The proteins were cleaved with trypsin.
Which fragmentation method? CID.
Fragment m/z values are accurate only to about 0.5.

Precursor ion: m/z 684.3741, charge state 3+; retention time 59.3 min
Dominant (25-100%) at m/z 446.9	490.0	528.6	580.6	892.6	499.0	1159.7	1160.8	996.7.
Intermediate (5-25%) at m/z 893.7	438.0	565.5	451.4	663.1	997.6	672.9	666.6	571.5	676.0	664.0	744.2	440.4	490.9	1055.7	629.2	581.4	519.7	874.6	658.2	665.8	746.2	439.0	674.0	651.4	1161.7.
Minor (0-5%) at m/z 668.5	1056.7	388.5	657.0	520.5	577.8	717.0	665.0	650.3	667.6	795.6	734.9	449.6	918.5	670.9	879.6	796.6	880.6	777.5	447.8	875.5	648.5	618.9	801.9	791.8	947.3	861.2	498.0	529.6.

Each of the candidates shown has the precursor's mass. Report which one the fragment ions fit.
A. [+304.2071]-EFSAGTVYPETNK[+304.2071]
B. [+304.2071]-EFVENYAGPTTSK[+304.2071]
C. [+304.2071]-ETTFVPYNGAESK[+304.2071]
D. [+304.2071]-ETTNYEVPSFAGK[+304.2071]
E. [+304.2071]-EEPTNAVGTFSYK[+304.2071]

Answer: A, [+304.2071]-EFSAGTVYPETNK[+304.2071].

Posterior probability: 0.99
Interpreted peaks: 451.4 is y1, 565.5 is y2, 666.6 is y3, 795.6 is y4, 892.6 is y5, 446.9 is y5++, 1055.7 is y6, 528.6 is y6++, 657.0 is y9++, 668.5 is b3, 449.6 is b6++, 996.7 is b7, 499.0 is b7++, 1159.7 is b8, 580.6 is b8++, 629.2 is b9++, 744.2 is b11++, 879.6 is b6-H2O, 440.4 is b6-H2O++, 490.0 is b7-H2O++, 571.5 is b8-H2O++, 667.6 is y3 13C, 893.7 is y5 13C, 997.6 is b7 13C, 1056.7 is y6 13C, 1160.8 is b8 13C